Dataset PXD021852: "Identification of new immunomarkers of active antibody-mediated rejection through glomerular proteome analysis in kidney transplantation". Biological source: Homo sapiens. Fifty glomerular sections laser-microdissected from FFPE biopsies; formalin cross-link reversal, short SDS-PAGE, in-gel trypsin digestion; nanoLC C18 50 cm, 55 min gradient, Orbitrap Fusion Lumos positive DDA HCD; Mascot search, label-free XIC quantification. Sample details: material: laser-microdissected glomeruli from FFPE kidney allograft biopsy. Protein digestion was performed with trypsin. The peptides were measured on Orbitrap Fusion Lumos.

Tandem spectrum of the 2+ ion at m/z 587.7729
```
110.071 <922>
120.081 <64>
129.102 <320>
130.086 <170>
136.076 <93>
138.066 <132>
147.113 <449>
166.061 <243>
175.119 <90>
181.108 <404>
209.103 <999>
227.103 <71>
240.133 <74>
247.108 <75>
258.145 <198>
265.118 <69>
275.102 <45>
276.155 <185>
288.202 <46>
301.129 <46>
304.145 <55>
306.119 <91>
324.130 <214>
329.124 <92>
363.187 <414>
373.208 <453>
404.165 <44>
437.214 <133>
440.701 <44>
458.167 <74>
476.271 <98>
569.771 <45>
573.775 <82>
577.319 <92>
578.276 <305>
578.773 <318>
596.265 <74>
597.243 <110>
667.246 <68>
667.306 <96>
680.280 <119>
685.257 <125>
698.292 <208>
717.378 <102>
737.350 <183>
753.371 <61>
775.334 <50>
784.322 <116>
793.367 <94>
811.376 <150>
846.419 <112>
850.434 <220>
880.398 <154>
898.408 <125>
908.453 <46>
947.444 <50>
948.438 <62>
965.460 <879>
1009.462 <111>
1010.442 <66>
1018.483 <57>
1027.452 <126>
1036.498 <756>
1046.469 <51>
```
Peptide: (fo)-HYEGSTVPEK
Posterior probability: 90%
Modified residues: formylation on the N-terminus | Molecular formula: C51H75N13O19 | Mass error: +0.9 ppm | Explained intensity: 33% | Backbone bonds with an ion: 6 of 9 | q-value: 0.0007 | Neutral mass: 1173.531 Da | Order not fixed by the main ion series: G4-V7
Peaks accounted for:
110.071,imm H
373.208,y(3)
147.113,y(1)
129.102,y(1)-H2O
166.061,b(1)
258.145,y(2)-H2O
276.155,y(2)
130.086,y(1)-NH3
138.066,a(1)
685.257,b(6)-H2O
784.322,b(7)-H2O
846.419,y(8)
717.378,y(7)
136.076,imm Y
329.124,b(2)
458.167,b(3)
301.129,a(2)